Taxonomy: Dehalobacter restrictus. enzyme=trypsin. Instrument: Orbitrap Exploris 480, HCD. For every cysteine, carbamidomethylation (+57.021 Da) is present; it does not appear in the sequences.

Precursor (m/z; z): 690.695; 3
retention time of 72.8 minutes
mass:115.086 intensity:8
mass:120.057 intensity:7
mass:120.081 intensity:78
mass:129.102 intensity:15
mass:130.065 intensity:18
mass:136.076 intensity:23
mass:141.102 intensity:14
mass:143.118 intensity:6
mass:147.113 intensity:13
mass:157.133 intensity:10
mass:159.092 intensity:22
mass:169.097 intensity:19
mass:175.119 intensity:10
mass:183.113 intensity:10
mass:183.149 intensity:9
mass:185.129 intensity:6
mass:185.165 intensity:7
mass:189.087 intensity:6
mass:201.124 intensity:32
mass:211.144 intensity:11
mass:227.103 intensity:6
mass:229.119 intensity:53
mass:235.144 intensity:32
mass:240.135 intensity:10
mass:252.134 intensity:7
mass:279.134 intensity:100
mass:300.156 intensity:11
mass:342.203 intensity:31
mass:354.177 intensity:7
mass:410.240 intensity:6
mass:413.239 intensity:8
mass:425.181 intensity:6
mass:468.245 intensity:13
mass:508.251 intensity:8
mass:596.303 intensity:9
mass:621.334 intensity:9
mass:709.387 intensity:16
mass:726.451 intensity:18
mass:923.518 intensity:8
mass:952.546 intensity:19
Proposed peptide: FNYLYGNVFPEPQALIGK (possible, 60%)
Neutral mass: 2069.063 Da
Annotation: F immonium 120.081; y1-H2O+ 129.102; Y immonium 136.076; y1+ 147.113; internal-PQAL 410.240; b3+ 425.181; y7+ 726.451; y9+ 952.546